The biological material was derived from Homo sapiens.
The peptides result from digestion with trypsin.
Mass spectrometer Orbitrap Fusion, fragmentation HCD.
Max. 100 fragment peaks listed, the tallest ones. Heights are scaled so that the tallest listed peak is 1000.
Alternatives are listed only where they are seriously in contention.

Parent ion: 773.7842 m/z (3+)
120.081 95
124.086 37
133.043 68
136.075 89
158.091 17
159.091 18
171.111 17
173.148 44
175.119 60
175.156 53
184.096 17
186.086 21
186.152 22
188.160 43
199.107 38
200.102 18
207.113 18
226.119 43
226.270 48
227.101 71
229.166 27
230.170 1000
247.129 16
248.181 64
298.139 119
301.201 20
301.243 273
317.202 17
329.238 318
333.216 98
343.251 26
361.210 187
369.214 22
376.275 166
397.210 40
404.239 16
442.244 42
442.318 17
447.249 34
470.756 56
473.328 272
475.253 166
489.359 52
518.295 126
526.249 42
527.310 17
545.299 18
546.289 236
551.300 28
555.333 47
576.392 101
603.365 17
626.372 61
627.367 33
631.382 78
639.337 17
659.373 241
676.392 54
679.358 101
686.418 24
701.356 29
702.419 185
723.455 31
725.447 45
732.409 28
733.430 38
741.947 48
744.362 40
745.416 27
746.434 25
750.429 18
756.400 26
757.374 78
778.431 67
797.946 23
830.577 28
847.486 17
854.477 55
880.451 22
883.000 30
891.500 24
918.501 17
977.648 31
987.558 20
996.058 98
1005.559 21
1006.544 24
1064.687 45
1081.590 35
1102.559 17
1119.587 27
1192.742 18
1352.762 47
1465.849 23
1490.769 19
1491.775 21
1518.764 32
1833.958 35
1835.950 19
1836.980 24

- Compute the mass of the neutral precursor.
  That works out to 2318.331 Da: (m/z − 1.00728) × 3.

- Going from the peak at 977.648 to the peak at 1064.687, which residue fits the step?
  The gap is 87.039, which matches serine (S), residue mass 87.032.

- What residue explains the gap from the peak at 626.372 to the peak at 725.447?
  The gap equals 99.075 and corresponds to valine (V), which has a residue mass of 99.068.

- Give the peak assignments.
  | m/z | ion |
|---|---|
| 376.275 | y1 |
| 473.328 | y2 |
| 830.577 | y3 |
| 977.648 | y4 |
| 1064.687 | y5 |
| 1192.742 | y6 |
| 1352.762 | y7 |
| 1465.849 | y8 |
| 733.430 | y8++ |
| 797.946 | y9++ |
| 847.486 | y10++ |
| 883.000 | y11++ |
| 996.058 | y13++ |
| 329.238 | b1 |
| 555.333 | b3 |
| 626.372 | b4 |
| 725.447 | b5 |
| 854.477 | b6 |
| 987.558 | y13-NH3++ |
| 301.243 | a1 |
| 298.139 | int. PEA |
| 397.210 | int. PEAV |
| 526.249 | int. PEAVE |
| 639.337 | int. PEAVEL |
| 120.081 | F immonium |
| 133.043 | C(cam) immonium |
| 230.170 | intact tag |

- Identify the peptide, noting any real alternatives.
  [TMT6plex]-VPEAVELC[Carbamidomethyl]QSFK[TMT6plex]PK[TMT6plex] (very high)

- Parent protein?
  Zinc finger and BTB domain-containing protein 48 (ZBTB48, P10074), residues 104 to 117.